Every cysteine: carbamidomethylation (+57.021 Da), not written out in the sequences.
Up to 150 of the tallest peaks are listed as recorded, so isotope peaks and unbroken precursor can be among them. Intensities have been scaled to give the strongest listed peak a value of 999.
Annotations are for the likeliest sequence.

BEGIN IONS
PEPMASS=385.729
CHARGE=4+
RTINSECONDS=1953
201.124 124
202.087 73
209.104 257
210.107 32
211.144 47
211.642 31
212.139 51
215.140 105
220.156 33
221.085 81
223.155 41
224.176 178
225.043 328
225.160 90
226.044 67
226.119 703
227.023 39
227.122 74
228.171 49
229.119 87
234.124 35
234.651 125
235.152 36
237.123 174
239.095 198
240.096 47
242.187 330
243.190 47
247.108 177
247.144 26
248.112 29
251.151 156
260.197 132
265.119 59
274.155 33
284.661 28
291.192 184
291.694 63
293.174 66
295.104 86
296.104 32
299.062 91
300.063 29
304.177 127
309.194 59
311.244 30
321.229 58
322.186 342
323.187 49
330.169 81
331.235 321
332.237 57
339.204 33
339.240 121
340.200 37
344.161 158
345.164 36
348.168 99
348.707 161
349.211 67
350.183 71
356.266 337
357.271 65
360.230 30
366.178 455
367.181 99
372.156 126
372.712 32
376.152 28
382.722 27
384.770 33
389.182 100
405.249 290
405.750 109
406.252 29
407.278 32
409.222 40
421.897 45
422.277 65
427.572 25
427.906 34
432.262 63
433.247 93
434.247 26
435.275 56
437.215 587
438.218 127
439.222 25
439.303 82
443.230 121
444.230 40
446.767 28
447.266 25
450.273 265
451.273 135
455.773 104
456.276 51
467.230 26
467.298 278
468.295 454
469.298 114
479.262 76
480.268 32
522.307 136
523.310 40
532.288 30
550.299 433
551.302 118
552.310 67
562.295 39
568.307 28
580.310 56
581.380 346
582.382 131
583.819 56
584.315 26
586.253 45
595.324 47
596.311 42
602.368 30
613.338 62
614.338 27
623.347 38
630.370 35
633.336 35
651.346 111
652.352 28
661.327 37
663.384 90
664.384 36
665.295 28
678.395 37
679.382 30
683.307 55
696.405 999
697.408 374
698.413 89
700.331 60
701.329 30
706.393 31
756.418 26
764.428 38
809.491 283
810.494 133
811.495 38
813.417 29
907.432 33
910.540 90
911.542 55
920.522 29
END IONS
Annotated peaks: 260.197 y2, 331.235 y3, 468.295 y4, 234.651 y4²⁺, 581.380 y5, 291.192 y5²⁺, 696.405 y6, 348.707 y6²⁺, 809.491 y7, 405.249 y7²⁺, 910.540 y8, 455.773 y8²⁺, 242.187 b2, 339.240 b3, 467.298 b4, 427.572 b11³⁺, 678.395 y6-H2O, 679.382 y6-NH3, 446.767 y8-H2O²⁺, 224.176 b2-H2O, 225.160 b2-NH3, 321.229 b3-H2O, 450.273 b4-NH3, 613.338 b5-NH3, 311.244 a3, 439.303 a4, 322.186 int. LHA, 330.169 int. TLD, 339.204 int. LPQ, 366.178 int. DLH, 389.182 int. PQY, 435.275 int. LHAI, 437.215 int. DLHA, 479.262 int. LDLH, 235.152 y4²⁺ isotope, 243.190 b2 isotope, 291.694 y5²⁺ isotope, 323.187 int. LHA isotope, 332.237 y3 isotope, 349.211 y6²⁺ isotope, 367.181 int. DLH isotope, 405.750 y7²⁺ isotope, 406.252 y7²⁺ 2nd isotope, 427.906 b11³⁺ isotope, 438.218 int. DLHA isotope, 439.222 int. DLHA 2nd isotope, 447.266 y8-H2O²⁺ isotope, 451.273 b4-NH3 isotope, 456.276 y8²⁺ isotope, 469.298 y4 isotope, 480.268 int. LDLH isotope, 582.382 y5 isotope, 614.338 b5-NH3 isotope, 697.408 y6 isotope, 698.413 y6 2nd isotope, 810.494 y7 isotope, 811.495 y7 2nd isotope, 911.542 y8 isotope
Proposed peptide: KLPQYTLDLHAIK
Match probability: 0.99
Modified residues: none
Elemental formula: C72H118N18O19
Backbone bonds with an ion: 10 of 12
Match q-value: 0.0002
Order taken from the database: K1-L2, I12-K13

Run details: Organism: Galleria mellonella. Sample details: material: saliva; time: larva; medium: beeswax. Proteins were subjected to digestion with trypsin. Instrument | Q Exactive HF.